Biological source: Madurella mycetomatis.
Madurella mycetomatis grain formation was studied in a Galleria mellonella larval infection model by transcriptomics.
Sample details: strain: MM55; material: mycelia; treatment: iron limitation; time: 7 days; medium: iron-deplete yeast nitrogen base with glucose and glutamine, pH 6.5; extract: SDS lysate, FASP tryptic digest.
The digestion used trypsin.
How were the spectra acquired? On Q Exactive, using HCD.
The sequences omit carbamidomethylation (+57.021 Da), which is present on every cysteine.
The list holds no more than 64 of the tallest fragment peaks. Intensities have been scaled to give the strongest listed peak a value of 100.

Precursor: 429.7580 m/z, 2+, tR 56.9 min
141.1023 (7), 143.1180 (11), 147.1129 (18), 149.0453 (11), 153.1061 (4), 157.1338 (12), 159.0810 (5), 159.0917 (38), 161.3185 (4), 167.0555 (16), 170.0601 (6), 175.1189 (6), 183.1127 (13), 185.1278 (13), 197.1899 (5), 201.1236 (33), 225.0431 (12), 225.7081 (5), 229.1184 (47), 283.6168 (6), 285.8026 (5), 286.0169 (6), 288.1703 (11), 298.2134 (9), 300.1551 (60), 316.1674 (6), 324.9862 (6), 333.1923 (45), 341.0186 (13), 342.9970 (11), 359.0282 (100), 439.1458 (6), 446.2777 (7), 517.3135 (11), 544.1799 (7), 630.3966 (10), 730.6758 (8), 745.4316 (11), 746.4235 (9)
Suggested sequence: IDIALWK
Estimated confidence: 99%
Could also be: none in contention
Mods: none; Formula: C42H67N9O10; Error: +0.4 ppm; Explained intensity: 48%; Bonds covered: 6 of 6; Source protein: Elongation factor 1-alpha (A0A6B9ESN0); Taxon: Madurella mycetomatis; Observed mass: 857.501 Da; Peptide ends: one end was not made by the enzyme
Ions assigned:
141.1023 7 none
143.1180 11 none
147.1129 18 y1
149.0453 11 none
153.1061 4 none
157.1338 12 none
159.0810 5 none
159.0917 38 immonium W
161.3185 4 none
167.0555 16 none
170.0601 6 none
175.1189 6 none
183.1127 13 none
185.1278 13 none
197.1899 5 none
201.1236 33 a2
225.0431 12 none
225.7081 5 none
229.1184 47 b2
283.6168 6 none
285.8026 5 none
286.0169 6 none
288.1703 11 none
298.2134 9 internal-IAL
300.1551 60 internal-DIA
316.1674 6 y2-NH3
324.9862 6 none
333.1923 45 y2
341.0186 13 none
342.9970 11 none
359.0282 100 none
439.1458 6 none
446.2777 7 y3
517.3135 11 y4
544.1799 7 none
630.3966 10 y5
730.6758 8 none
745.4316 11 y6
746.4235 9 none